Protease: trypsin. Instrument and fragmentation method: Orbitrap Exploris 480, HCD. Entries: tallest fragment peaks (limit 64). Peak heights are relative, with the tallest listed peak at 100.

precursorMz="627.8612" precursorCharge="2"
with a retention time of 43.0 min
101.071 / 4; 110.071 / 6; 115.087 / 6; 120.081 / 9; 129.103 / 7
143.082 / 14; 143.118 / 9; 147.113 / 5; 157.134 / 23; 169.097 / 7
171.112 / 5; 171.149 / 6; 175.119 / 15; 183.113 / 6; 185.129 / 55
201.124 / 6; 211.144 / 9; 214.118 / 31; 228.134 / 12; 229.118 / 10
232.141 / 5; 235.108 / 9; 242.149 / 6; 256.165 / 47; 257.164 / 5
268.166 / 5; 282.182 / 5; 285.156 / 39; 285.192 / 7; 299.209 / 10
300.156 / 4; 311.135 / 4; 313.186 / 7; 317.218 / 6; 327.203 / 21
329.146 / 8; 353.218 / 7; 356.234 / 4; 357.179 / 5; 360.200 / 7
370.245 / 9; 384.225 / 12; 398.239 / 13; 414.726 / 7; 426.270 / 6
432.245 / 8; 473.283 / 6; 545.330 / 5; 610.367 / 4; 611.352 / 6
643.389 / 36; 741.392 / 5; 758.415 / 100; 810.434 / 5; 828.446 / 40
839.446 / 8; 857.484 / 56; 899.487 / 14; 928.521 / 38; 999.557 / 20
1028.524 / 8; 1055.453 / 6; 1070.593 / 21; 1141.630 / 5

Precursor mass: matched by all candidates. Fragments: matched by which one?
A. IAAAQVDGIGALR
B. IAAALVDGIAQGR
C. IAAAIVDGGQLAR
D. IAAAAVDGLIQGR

Candidate D.

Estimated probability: 0.99
Interpreted peaks: {"101.071": "imm(Q)", "115.087": "int AA-CO", "143.082": "int AA", "143.118": "int AV-CO", "157.134": "a2", "171.112": "int AV", "175.119": "y1", "185.129": "b2", "214.118": "int AAA", "232.141": "y2", "242.149": "int IQ", "256.165": "b3", "285.156": "int AAAA", "299.209": "a4", "313.186": "int AAAV", "327.203": "b4", "357.179": "int AAVD", "360.200": "y3", "370.245": "a5", "398.239": "b5", "473.283": "y4", "643.389": "y6", "741.392": "y7-NH3", "758.415": "y7", "857.484": "y8", "928.521": "y9", "999.557": "y10", "1070.593": "y11", "1141.630": "y12"}